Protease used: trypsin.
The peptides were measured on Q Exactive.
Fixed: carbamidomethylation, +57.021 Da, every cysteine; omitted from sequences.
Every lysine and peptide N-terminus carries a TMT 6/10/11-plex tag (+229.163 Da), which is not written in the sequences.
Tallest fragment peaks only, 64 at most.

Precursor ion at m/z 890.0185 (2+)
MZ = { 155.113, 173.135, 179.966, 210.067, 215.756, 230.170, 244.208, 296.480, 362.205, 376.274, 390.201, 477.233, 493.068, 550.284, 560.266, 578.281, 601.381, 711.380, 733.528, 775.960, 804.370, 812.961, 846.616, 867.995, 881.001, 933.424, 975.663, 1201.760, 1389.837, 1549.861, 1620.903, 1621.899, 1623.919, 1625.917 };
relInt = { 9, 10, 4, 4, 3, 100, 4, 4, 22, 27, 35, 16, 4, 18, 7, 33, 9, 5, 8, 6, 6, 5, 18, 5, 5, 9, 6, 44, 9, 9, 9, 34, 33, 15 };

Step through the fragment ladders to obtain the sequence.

With m/z 890.0185 and charge 2+, the precursor has a neutral mass of 1778.022 Da.

y series, read from the C-terminus, beginning at water plus a proton (19.018):
y1 376.274: +357.256 = K(+229.16)
y2 733.528: +357.254 = K(+229.16)
y3 846.616: +113.088 = L/I
y4 975.663: +129.047 = E
y6 1201.760: +226.097 = possibly E + P
y8 1389.837: +188.077 = possibly G + M, or S + T
From the final y ion to the full peptide (MH+): 389.19 = C(+57.02) with the terminal +229.16

Starting from a proton (1.007), the b series reads from the N-terminus:
b1 390.201: +389.194 = C(+57.02) with the terminal +229.16
b2 477.233: +87.032 = S
b3 578.281: +101.048 = T
b5 804.370: +226.089 = possibly E + P
b6 933.424: +129.054 = E
Remainder from the last b ion to MH+ minus water: 827.60 = a stretch that the mass alone does not identify

Combined: CST<226.089>ELKK. These steps give only the mass of each gap. Mass does not tell L from I, so L stands for either.

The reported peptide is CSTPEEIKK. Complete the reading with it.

The gap of 226.089 is PE, calculated 226.095.
The peptide's calculated mass is 1778.022 Da.

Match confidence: very strong
Peak identities:
y1 376.27
y2 733.53
y3 846.62
y4 975.66
y6 1201.76
y6^2 601.38
y8 1389.84
b1 390.20
b2 477.23
b3 578.28
b5 804.37
b6 933.42
b3-H2O 560.27
a1 362.21
a3 550.28
parent-H2O^2 881.00
intact tag 230.17